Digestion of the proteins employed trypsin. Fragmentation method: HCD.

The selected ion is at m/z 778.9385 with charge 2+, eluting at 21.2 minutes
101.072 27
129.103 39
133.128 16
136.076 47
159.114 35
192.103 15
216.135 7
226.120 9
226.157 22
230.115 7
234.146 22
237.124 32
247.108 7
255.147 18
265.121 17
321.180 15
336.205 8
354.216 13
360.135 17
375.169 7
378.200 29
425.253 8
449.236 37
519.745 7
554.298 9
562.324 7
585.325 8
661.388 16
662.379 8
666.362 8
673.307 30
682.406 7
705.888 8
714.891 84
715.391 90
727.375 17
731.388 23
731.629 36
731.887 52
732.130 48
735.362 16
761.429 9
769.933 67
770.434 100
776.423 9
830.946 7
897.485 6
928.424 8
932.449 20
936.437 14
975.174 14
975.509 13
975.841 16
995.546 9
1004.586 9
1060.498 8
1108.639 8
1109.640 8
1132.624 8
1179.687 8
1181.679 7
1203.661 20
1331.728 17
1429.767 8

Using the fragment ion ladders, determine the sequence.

The precursor at m/z 778.9385 with charge 2+ has a neutral mass of 1555.862 Da.

y ions: C-terminus first, starting mass water plus a proton (19.018):
y2 234.146: +215.128 = a gap that fits K + S (order open)
y3 321.180: +87.034 = S
y4 378.200: +57.020 = G
y5 449.236: +71.036 = A
y6 562.324: +113.088 = L/I
y7 661.388: +99.064 = V
y8 776.423: +115.035 = D
y ion 1132.624: +356.201 = a gap that this step does not resolve
y ion 1203.661: +71.037 = A
y ion 1331.728: +128.067 = Q
From the final y ion to the full peptide (MH+): 225.14 = a gap that fits K + P (order open)

b-ion ladder, read starting at the N-terminus, from a single proton (1.007):
b2 226.157: +225.150 = a gap that fits K + P (order open)
b3 354.216: +128.059 = Q
b4 425.253: +71.037 = A
b5 554.298: +129.045 = E
b6 682.406: +128.108 = K
b ion 1108.639: +426.233 = a gap that this step does not resolve
b ion 1179.687: +71.048 = A

From b 682.406, y 776.423 and the neutral mass: 99.05 = V

These singly charged ions give only part of the sequence: [225.150]QAEKVDVLAGS[215.128]. Mass does not tell L from I, so L stands for either.

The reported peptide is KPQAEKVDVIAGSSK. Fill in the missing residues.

Gap 225.150 -> KP (225.148)
Gap 215.128 -> SK (215.127)
The whole peptide comes to 1555.857 Da, against 1555.862 measured.

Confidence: 99%
Fragment ions:
* 101.072 = imm. Q
* 129.103 = y(1)-H2O
* 216.135 = y(2)-H2O
* 226.120 = PQ internal
* 226.157 = b(2)
* 234.146 = y(2)
* 321.180 = y(3)
* 336.205 = b(3)-H2O
* 354.216 = b(3)
* 378.200 = y(4)
* 425.253 = b(4)
* 449.236 = y(5)
* 554.298 = b(5)
* 562.324 = y(6)
* 661.388 = y(7)
* 662.379 = b(13)++
* 666.362 = y(13)++
* 682.406 = b(6)
* 705.888 = b(14)++
* 714.891 = y(14)++
* 715.391 = y(14)++ M+1
* 769.933 = parent-H2O++
* 770.434 = parent-NH3++
* 776.423 = y(8)
* 995.546 = b(9)
* 1108.639 = b(10)
* 1109.640 = b(10) M+1
* 1132.624 = y(11)
* 1179.687 = b(11)
* 1203.661 = y(12)
* 1331.728 = y(13)